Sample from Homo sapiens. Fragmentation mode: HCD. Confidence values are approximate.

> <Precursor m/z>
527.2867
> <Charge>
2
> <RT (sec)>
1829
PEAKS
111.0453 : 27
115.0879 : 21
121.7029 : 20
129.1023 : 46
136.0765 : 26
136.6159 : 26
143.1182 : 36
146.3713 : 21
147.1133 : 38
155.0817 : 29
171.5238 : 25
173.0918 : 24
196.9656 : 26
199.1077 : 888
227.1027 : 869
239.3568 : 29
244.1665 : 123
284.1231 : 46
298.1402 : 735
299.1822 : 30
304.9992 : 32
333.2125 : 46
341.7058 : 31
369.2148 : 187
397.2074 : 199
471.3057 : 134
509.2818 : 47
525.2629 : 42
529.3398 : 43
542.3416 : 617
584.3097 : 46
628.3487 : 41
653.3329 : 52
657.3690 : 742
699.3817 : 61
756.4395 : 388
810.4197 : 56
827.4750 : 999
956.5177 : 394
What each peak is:
m/z 827.4750: y8
m/z 199.1077: a2
m/z 227.1027: b2
m/z 657.3690: y6
m/z 298.1402: b3
m/z 542.3416: y5
m/z 956.5177: y9
m/z 756.4395: y7
m/z 397.2074: b4
m/z 369.2148: a4
m/z 471.3057: y4
m/z 244.1665: y2
m/z 810.4197: b8
m/z 129.1023: y1-H2O
m/z 147.1133: y1
m/z 299.1822: int. AAR
Match: PEAVDAARPK
Confidence: 0.99
Chemical formula: C45H76N14O15
Calculated monoisotopic mass: 1052.5615 Da
Matched intensity: 89%
Species: Homo sapiens
Neutral mass: 1052.559 Da
Order not shown by the fragments: A7-R8